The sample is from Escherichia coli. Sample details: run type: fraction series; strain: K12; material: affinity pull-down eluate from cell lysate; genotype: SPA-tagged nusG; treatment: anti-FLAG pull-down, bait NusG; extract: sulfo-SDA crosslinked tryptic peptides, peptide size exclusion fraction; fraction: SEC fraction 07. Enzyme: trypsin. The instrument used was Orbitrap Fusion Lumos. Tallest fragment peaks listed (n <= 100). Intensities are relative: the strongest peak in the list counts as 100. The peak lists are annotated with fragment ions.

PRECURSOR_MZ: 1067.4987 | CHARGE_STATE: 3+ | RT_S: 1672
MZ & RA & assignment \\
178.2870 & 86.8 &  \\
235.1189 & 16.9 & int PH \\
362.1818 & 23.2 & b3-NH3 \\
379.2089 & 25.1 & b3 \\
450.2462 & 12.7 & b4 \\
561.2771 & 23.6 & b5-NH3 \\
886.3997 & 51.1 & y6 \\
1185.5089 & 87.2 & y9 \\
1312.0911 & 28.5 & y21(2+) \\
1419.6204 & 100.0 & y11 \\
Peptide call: QIHAQPEVYC[Carbamidomethyl]NTLQVPHPSDHMWQER 60%
Observed mass: 3199.474 Da